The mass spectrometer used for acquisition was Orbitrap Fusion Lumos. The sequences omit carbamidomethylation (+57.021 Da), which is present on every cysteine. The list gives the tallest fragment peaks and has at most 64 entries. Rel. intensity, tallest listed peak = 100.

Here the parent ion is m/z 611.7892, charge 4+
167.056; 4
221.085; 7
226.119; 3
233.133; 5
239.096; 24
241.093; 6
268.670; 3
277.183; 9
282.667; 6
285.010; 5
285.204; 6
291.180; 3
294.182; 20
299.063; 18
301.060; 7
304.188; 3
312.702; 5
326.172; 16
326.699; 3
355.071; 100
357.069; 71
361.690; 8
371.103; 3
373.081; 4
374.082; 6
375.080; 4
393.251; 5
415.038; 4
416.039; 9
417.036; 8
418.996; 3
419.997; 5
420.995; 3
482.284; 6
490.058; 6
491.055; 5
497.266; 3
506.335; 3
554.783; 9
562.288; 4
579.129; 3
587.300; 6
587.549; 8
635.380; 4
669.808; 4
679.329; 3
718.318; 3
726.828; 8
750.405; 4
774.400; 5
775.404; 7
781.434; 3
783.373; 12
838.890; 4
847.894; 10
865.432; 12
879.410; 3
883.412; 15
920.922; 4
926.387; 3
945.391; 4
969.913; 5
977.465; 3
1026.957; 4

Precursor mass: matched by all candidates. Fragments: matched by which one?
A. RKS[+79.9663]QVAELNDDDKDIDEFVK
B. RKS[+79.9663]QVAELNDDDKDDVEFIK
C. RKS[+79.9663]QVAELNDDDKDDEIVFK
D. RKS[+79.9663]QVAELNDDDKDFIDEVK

The peptide is RKS[+79.9663]QVAELNDDDKDDEIVFK (C). Matched b and y ions by option: 13 for A, 13 for B, 16 for C and 12 for D.

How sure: confident, 99%
Explained peaks:
ion	m/z
y2	294.182
y15^2	883.412
y7	865.432
y13^2	783.373
y9^2	554.783
y12^2	726.828
precursor-98^4 M+1	587.549
b4-98	482.284
precursor-98^4	587.300
b2	285.204
y3	393.251
b16^2	969.913
y11^2	669.808
b16-98^2	920.922
y5	635.380
y6	750.405
b5	679.329
b7	879.410
b7-98	781.434
b17-98^2	977.465
b6-98^2	326.699
b5-98^2	291.180
y12-17^2	718.318
y4	506.335
y8^2	497.266